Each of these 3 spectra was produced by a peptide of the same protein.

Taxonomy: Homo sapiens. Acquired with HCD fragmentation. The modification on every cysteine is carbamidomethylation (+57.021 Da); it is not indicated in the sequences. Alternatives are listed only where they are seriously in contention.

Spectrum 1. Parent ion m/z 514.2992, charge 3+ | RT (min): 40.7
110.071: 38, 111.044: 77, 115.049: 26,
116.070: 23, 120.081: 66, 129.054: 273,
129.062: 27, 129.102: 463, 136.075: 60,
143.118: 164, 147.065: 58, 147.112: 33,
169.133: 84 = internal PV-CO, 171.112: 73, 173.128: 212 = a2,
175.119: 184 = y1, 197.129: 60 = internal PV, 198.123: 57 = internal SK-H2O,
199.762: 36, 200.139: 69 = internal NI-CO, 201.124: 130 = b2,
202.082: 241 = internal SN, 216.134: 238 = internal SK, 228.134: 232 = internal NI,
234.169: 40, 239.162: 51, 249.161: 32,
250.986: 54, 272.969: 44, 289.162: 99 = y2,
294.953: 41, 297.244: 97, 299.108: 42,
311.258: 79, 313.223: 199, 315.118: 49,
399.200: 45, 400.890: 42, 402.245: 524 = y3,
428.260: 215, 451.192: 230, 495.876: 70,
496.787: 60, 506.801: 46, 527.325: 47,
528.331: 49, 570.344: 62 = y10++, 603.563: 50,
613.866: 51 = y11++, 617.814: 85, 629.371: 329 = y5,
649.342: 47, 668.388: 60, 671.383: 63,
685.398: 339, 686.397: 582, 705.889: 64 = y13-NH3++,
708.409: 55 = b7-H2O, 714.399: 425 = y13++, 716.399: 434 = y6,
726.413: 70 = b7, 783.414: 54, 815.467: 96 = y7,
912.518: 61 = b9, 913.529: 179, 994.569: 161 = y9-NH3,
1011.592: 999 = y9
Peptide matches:
#1 ISNSKPVVSNILNR, probability 99%

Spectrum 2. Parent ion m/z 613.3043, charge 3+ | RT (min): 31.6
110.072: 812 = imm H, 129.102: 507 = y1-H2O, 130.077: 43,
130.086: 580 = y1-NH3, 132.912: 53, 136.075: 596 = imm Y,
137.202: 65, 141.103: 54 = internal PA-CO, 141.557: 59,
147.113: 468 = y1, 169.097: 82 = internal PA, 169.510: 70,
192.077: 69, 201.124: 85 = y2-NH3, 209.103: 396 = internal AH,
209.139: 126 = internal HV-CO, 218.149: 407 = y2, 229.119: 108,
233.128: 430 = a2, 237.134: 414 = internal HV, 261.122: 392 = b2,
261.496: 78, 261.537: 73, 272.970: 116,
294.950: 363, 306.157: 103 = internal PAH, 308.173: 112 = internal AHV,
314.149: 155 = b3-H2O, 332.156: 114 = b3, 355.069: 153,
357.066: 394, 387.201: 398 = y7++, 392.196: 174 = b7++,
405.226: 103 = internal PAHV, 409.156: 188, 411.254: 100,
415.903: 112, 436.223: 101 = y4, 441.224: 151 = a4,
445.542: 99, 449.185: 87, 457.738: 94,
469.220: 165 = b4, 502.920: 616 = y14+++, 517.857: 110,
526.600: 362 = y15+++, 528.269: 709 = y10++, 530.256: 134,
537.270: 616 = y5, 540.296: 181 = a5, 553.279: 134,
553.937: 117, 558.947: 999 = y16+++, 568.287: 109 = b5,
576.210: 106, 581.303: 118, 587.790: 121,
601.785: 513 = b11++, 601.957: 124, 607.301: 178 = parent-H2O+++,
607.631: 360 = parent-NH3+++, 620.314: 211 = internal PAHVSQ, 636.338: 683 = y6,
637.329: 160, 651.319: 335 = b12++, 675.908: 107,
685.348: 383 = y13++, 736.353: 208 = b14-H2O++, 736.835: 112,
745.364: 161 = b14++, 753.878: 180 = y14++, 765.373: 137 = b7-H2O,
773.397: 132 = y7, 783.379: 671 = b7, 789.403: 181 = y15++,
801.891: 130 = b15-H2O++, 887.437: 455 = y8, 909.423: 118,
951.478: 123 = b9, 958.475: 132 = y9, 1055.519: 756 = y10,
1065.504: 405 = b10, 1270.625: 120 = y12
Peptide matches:
#1 YPAHVSQPANHVTSMAK, probability 99%

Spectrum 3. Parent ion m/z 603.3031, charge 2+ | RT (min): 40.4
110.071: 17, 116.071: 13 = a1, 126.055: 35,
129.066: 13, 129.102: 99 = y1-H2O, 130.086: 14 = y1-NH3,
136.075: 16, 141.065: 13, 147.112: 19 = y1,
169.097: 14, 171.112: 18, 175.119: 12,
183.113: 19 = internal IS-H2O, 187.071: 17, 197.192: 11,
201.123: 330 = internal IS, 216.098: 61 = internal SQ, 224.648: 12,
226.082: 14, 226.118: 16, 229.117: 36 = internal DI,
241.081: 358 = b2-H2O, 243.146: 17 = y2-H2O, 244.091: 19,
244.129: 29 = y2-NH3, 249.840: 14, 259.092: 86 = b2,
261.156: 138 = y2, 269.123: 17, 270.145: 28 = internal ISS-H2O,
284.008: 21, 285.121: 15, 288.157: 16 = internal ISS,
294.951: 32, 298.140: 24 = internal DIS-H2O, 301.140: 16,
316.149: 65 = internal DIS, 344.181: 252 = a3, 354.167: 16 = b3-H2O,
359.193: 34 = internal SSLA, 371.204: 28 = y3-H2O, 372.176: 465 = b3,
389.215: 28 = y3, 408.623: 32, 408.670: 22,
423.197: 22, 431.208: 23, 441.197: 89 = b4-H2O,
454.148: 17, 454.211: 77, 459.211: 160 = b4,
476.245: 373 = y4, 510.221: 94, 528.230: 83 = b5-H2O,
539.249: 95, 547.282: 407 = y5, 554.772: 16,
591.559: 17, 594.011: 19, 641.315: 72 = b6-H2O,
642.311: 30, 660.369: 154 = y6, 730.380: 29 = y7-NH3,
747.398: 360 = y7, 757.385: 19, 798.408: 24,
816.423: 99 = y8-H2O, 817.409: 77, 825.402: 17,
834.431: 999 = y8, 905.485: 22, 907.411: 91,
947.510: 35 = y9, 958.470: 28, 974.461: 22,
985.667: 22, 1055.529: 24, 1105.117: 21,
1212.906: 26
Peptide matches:
#1 [Acetyl]-TDISSLASQNK, probability 99%

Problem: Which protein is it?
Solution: Zinc finger protein 280A (ZNF280A, P59817).

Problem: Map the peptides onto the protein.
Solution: ISNSKPVVSNILNR (52-65), YPAHVSQPANHVTSMAK (82-98), TDISSLASQNK (253-263).

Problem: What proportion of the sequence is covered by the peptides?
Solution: The peptides cover 42 of the 542 residues, i.e. 8%.